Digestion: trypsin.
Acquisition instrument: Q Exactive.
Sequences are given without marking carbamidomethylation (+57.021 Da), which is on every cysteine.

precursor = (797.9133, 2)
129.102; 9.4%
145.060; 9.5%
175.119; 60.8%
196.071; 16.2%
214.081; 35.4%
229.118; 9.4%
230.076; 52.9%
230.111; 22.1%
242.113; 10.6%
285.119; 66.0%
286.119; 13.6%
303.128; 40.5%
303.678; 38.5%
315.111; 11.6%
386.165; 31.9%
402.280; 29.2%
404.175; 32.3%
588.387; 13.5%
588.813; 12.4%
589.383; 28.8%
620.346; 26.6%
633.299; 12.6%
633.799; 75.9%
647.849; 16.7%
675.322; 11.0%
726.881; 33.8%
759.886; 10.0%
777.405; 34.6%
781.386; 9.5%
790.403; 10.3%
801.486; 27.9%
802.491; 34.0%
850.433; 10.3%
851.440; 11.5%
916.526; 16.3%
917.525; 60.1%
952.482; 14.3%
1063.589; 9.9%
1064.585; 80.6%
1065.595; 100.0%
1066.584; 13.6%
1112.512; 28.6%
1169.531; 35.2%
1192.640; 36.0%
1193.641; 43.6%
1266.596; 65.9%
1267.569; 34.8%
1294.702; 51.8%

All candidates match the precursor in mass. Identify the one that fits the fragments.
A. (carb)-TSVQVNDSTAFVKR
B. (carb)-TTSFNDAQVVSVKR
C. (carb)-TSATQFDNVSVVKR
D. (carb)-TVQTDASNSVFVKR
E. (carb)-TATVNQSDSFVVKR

C; (carb)-TSATQFDNVSVVKR.

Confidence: 90%
What each peak is: b1 = 145.060, y1 = 175.119, b2-H2O = 214.081, b3-H2O = 285.119, b3 = 303.128, b4-H2O = 386.165, y3 = 402.280, b4 = 404.175, y5 = 588.387, y7 = 801.486, y8 = 916.526, y9 = 1063.589